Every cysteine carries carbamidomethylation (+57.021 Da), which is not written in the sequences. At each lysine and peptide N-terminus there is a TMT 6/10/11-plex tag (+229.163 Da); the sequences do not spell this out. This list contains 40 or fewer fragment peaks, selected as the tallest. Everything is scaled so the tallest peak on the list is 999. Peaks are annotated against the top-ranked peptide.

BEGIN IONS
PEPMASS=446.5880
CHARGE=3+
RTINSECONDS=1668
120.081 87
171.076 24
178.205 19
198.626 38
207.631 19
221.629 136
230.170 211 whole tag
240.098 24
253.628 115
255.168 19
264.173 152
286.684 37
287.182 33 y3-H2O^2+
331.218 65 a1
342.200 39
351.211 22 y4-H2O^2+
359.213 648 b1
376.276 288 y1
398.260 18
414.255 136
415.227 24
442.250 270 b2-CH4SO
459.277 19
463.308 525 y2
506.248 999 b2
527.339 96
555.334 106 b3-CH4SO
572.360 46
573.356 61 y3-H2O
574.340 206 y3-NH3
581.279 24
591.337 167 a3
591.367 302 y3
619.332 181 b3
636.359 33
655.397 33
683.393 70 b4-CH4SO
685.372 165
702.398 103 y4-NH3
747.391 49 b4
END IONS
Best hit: EM[+15.9949]LQQSK
Confidence: very strong
Modified residues: oxidation on M2; Elemental formula: C51[13C]8H102N12[15N]2O18S; Calculated monoisotopic mass: 1336.7426 Da; Precursor mass error: -0.3 ppm; Bond coverage: 6 of 6; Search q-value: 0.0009; Residues whose order the peaks leave open: none

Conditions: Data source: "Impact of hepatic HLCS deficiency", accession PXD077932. Taxon: Mus musculus. Sample conditions: run type: fraction series; material: liver; genotype: Hlcs floxed; time: 24 h fasted; tmt mix: eGFP-injected control and iCre-injected Hlcs liver knockout; fraction: 15. The proteins were cleaved with trypsin. Precursors were fragmented using HCD; instrument: Orbitrap Fusion Lumos.